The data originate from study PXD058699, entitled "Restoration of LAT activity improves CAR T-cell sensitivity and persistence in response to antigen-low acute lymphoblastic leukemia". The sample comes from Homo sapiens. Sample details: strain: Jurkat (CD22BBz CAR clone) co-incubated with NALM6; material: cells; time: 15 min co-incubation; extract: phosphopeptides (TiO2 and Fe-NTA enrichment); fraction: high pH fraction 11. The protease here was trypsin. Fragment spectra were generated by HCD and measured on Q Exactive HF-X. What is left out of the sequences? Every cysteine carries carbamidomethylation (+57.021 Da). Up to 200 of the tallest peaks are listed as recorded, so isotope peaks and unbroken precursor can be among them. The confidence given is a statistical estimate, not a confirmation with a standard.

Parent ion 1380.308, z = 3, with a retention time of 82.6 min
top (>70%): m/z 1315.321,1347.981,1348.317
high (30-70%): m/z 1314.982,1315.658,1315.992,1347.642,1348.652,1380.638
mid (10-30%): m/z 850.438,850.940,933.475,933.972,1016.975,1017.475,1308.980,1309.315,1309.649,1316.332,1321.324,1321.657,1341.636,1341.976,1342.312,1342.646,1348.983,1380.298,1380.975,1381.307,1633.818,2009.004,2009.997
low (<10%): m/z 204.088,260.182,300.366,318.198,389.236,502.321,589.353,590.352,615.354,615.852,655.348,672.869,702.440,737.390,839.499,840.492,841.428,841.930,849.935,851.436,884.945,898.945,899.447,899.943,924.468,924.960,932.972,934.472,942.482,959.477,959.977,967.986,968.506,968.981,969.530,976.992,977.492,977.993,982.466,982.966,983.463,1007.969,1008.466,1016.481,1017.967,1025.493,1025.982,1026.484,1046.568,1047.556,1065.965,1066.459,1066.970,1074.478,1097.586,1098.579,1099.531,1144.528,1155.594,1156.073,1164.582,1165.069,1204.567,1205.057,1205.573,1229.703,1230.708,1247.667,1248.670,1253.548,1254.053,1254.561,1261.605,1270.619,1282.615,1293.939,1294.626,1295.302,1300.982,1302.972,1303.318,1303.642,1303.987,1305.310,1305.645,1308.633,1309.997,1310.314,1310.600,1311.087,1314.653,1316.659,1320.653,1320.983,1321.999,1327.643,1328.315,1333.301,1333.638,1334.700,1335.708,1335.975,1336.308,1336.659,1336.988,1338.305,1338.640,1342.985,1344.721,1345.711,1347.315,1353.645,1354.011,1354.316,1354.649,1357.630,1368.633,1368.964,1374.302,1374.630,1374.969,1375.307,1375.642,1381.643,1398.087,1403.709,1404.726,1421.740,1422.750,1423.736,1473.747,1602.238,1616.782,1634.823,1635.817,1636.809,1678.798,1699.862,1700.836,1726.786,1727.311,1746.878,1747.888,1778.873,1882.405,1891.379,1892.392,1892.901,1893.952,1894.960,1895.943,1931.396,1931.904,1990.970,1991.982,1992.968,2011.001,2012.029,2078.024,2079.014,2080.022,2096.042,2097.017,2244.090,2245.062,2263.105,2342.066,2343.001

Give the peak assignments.
318.198 → y2
389.236 → y3
502.321 → y4
589.353 → y5
702.440 → y6
839.499 → y7
1097.586 → y9
1229.703 → y10
615.354 → y10²⁺
1344.721 → y11
672.869 → y11²⁺
1473.747 → y12
737.390 → y12²⁺
1699.862 → y14
850.438 → y14²⁺
982.466 → y16²⁺
1065.965 → y17²⁺
1253.548 → y20²⁺
260.182 → b2
1047.556 → b10
1247.667 → b12
1334.700 → b13
1421.740 → b14
1633.818 → b16
1746.878 → b17
1893.952 → b18
2009.004 → b19
1398.087 → b25²⁺
841.428 → y14-H2O²⁺
884.945 → y15-H3PO4²⁺
933.475 → y16-H3PO4²⁺
1016.975 → y17-H3PO4²⁺
1074.478 → y18-H3PO4²⁺
1204.567 → y20-H3PO4²⁺
1310.600 → y22-H3PO4²⁺
1891.379 → y34-H3PO4²⁺
1931.396 → y34-H2O²⁺
1403.709 → b14-H2O
1616.782 → b16-NH3
1990.970 → b19-H2O
2078.024 → b20-H3PO4
2342.066 → b22-H3PO4
1726.786 → b31-H3PO4²⁺
1347.642 → precursor-H3PO4³⁺
1374.302 → precursor-H2O³⁺
590.352 → y5 iso1
615.852 → y10²⁺ iso1
841.930 → y14-H2O²⁺ iso1
850.940 → y14²⁺ iso1
851.436 → y14²⁺ iso2
933.972 → y16-H3PO4²⁺ iso1
934.472 → y16-H3PO4²⁺ iso2
982.966 → y16²⁺ iso1
983.463 → y16²⁺ iso2
1017.475 → y17-H3PO4²⁺ iso1
1066.459 → y17²⁺ iso1
1066.970 → y17²⁺ iso2
1230.708 → y10 iso1
1248.670 → b12 iso1
1254.053 → y20²⁺ iso1
1254.561 → y20²⁺ iso2
1335.708 → b13 iso1
1347.981 → precursor-H3PO4³⁺ iso1
1348.317 → precursor-H3PO4³⁺ iso2
1348.652 → precursor-H3PO4³⁺ iso3
1374.630 → precursor-H2O³⁺ iso1
1374.969 → precursor-H2O³⁺ iso2
1375.307 → precursor-H2O³⁺ iso3
1422.750 → b14 iso1
1634.823 → b16 iso1
1635.817 → b16 iso2
1636.809 → b16 iso3
1747.888 → b17 iso1
1894.960 → b18 iso1
1931.904 → y34-H2O²⁺ iso1
1991.982 → b19-H2O iso1
2009.997 → b19 iso1
2011.001 → b19 iso2
2079.014 → b20-H3PO4 iso1
2080.022 → b20-H3PO4 iso2

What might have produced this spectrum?
R[+6.0201]PPSQSLTSSSLSSPDIFDS[+79.9663]PS[+79.9663]PEEDK[+4.0251]EEHISLAHR[+6.0201]
Probability: 0.99

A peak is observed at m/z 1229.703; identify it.
The annotation at m/z 1229.703 is y10, which stands for the last 10 residues (KEEHISLAHR), charge 1+.

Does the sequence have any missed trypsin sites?
The peptide contains none.

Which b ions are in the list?
b2, b10, b12, b13, b14, b16, b17, b18, b19 and b25.